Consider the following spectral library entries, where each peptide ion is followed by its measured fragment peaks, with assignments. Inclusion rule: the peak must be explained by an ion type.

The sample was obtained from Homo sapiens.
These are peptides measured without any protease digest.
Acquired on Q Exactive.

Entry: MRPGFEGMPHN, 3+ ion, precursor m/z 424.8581
102.055;41 E immonium
104.053;38 M immonium
110.072;33 H immonium
112.087;5 R-NH3 immonium
120.081;95 F immonium
133.061;6 y(1)
207.125;18 int. PH-CO
229.100;6 int. MP
235.119;85 int. PH
270.120;33 y(2)
271.123;65 b(2)-NH3
288.149;31 b(2)
302.151;7 int. PGF
349.162;13 y(3)-H2O
367.173;92 y(3)
414.230;8 a(4)
431.193;5 int. PGFE
442.223;48 b(4)
555.234;24 y(5)
561.297;100 a(5)
589.292;52 b(5)
666.266;14 y(6)-H2O
684.271;5 y(6)
747.360;17 a(7)
757.339;6 b(7)-H2O
775.357;36 b(7)
Reliability: 0.99

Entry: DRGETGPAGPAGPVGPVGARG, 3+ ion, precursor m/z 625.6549
141.102;10 int. PA-CO
155.082;33 int. GP
169.097;10 int. PA
169.134;26 int. PV-CO
197.129;8 int. PV
226.119;20 int. GPA
254.150;9 int. GPV
360.199;11 y(4)
556.322;47 y(6)
596.316;7 y(7)-NH3
613.344;80 y(7)
616.270;25 b(6)
712.419;18 y(8)
756.367;17 a(8)
784.357;29 b(8)
809.464;99 y(9)
813.388;19 a(9)
841.380;100 b(9)
866.485;42 y(10)
937.529;25 y(11)
981.480;25 a(11)
1009.470;19 b(11)
1038.503;17 a(12)
1066.494;54 b(12)
1091.596;8 y(13)
Reliability: 0.99

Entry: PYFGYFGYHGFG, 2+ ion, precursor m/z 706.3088
110.072;31 H immonium
120.081;15 F immonium
136.076;30 Y immonium
195.088;14 int. HG
205.097;5 y(2)-H2O
233.128;100 a(2)
261.123;36 b(2)
283.144;7 int. YF-CO
301.129;6 int. YH
311.139;3 int. YF
342.156;4 int. HGF
358.150;7 int. GYH
368.160;8 int. YFG
399.177;5 y(4)-H2O
408.192;4 b(3)
415.172;3 int. GYHG
417.188;36 y(4)
425.181;3 int. GYFG
465.213;4 b(4)
505.219;5 int. FGYH
580.252;4 y(5)
637.272;10 y(6)
697.309;8 p-H2O(2+)
784.340;12 y(7)
947.406;5 y(8)
1004.424;18 y(9)
1151.495;21 y(10)
1314.558;9 y(11)
Reliability: 0.99